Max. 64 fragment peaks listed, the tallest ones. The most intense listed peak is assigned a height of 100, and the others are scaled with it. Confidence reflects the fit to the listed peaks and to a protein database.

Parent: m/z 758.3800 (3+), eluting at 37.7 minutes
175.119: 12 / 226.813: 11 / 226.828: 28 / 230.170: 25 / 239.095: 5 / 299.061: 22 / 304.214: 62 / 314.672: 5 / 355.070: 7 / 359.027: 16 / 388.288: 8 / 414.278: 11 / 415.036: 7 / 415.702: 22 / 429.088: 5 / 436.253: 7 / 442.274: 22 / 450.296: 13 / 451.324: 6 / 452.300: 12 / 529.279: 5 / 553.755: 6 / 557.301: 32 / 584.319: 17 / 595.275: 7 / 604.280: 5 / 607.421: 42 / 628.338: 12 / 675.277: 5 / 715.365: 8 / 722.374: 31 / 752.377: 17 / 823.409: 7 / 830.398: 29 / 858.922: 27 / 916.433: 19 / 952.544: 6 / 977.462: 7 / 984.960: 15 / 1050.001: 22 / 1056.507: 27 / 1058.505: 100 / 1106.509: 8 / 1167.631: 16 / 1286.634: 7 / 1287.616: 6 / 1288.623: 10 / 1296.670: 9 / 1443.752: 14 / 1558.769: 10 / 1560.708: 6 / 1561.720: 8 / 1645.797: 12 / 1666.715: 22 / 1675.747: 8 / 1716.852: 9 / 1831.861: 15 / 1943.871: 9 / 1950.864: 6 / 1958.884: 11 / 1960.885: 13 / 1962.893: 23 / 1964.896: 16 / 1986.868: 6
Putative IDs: {"[TMTpro]-HDASDFETNTEDK[TMTpro]R": "99%"}
Mods: a TMTpro tag on the N-terminus and a TMTpro tag on K13; Formula: C83[13C]14H151N23[15N]4O35; Monoisotopic mass: 2272.1217 Da; Matched intensity: 52%; Backbone bonds with an ion: 11 of 13; Precursor neutral mass: 2272.118 Da
Labelled peaks:
* 304.214 = y(2)++
* 607.421 = y(2)
* 557.301 = b(2)
* 722.374 = y(9)++
* 830.398 = b(5)
* 858.922 = y(12)++
* 415.702 = b(5)++
* 1666.715 = b(12)
* 442.274 = b(1)
* 916.433 = y(13)++
* 584.319 = y(7)++
* 752.377 = parent-H2O+++
* 1167.631 = y(7)
* 1831.861 = y(13)
* 1443.752 = y(9)
* 1645.797 = y(11)
* 175.119 = y(1)
* 628.338 = b(3)
* 414.278 = a(1)
* 1558.769 = y(10)
* 1296.670 = y(8)
* 1716.852 = y(12)
* 715.365 = b(4)
* 1106.509 = b(7)
* 977.462 = b(6)
* 595.275 = b(8)-H2O++
* 823.409 = y(11)++
* 553.755 = b(7)++
* 952.544 = y(5)
* 604.280 = b(8)++
* 314.672 = b(3)++

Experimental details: Proteins were subjected to digestion with trypsin. Acquired on Orbitrap Fusion Lumos.